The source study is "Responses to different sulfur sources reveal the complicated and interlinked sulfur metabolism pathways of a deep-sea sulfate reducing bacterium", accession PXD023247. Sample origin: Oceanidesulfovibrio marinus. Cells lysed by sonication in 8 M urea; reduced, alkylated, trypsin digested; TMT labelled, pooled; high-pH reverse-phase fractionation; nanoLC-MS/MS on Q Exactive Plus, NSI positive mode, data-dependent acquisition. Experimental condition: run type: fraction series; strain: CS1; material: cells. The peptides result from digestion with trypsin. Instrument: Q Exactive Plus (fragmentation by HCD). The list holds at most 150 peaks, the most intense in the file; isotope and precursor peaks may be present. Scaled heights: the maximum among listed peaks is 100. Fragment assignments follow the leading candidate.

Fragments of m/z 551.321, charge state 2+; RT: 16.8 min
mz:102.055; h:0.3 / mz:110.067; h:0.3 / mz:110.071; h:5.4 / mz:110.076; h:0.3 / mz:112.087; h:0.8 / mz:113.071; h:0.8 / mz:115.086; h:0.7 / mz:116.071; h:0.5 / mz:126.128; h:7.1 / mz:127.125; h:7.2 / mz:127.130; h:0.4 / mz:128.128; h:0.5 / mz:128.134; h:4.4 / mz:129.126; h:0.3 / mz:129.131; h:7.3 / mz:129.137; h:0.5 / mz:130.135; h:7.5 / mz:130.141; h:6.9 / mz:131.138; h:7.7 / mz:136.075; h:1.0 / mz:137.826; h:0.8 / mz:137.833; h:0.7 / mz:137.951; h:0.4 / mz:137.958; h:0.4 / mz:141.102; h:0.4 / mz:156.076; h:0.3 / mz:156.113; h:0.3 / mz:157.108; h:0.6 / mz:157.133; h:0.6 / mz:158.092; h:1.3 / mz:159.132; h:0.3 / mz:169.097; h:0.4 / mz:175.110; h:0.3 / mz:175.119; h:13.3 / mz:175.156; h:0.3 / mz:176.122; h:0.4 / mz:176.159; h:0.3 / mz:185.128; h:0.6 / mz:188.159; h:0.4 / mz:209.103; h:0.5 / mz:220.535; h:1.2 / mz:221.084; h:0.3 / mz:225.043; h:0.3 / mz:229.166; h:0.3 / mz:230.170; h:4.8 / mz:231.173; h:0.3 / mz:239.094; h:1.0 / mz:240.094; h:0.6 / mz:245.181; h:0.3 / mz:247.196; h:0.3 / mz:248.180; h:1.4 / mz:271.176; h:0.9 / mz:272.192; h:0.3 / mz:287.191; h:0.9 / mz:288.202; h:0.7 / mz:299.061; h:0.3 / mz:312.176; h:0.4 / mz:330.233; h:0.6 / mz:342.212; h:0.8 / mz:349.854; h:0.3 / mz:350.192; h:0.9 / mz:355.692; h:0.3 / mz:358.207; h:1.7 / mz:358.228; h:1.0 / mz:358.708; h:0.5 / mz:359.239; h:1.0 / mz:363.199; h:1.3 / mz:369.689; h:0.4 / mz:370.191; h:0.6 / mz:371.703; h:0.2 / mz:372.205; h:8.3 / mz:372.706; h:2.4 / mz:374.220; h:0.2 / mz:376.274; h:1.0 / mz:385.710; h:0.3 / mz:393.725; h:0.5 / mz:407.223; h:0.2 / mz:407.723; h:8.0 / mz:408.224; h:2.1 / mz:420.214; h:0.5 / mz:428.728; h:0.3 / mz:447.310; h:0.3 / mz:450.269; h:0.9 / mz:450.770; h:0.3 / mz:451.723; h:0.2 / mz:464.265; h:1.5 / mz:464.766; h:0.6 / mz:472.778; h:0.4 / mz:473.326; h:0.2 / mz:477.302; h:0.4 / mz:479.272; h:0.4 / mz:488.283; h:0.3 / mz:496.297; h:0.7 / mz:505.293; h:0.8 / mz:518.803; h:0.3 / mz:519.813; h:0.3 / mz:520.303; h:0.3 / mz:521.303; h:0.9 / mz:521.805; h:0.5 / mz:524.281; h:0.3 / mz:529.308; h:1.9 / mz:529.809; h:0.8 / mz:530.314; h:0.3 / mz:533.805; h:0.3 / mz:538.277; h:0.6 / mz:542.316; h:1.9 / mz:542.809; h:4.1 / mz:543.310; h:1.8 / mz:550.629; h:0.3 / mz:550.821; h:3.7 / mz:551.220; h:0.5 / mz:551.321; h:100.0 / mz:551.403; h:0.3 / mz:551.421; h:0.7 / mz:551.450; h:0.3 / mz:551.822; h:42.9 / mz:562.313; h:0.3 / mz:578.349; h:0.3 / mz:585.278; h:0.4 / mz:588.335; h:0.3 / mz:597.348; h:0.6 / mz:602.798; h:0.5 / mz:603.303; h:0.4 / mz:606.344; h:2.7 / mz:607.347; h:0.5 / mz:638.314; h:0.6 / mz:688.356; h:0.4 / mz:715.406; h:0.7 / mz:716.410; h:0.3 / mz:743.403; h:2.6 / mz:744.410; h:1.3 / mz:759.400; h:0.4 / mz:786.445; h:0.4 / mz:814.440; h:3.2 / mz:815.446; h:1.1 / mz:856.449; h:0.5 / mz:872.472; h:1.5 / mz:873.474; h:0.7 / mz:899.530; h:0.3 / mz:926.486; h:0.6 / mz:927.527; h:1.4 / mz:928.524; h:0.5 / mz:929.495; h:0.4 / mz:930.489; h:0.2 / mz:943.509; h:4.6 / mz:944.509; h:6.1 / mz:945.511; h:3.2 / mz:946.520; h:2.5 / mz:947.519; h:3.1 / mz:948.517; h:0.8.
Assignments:
175.119 → y1
288.202 → y2
359.239 → y3
496.297 → y4
597.348 → y5
287.191 → b1
358.228 → b2
505.293 → b3
606.344 → b4
743.403 → b5
372.205 → b5++
814.440 → b6
407.723 → b6++
927.527 → b7
464.265 → b7++
157.108 → y1-H2O
158.092 → y1-NH3
271.176 → y2-NH3
342.212 → y3-NH3
479.272 → y4-NH3
588.335 → b4-H2O
363.199 → b5-H2O++
330.233 → a2
477.302 → a3
578.349 → a4
715.406 → a5
786.445 → a6
899.530 → a7
542.316 → precursor-H2O++
542.809 → precursor-NH3++
551.321 → precursor++
157.133 → internal AI-CO
185.128 → internal AI
209.103 → internal HA
110.071 → imm(H)
112.087 → imm(R-NH3)
230.170 → intact tag
126.128 → tag reporter
127.125 → tag reporter
127.130 → tag reporter
128.128 → tag reporter
128.134 → tag reporter
129.126 → tag reporter
129.131 → tag reporter
129.137 → tag reporter
130.135 → tag reporter
130.141 → tag reporter
131.138 → tag reporter
176.122 → y1 M+1
231.173 → intact tag M+1
372.706 → b5++ M+1
408.224 → b6++ M+1
464.766 → b7++ M+1
543.310 → precursor-NH3++ M+1
607.347 → b4 M+1
716.410 → a5 M+1
744.410 → b5 M+1
815.446 → b6 M+1
928.524 → b7 M+1
Sequences that fit:
* (+229.16)-GAFTHAIR [0.99]
Modifications: a TMT 6/10/11-plex tag on the N-terminus; Explained intensity: 68%; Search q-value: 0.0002; Order not fixed by the main ion series: none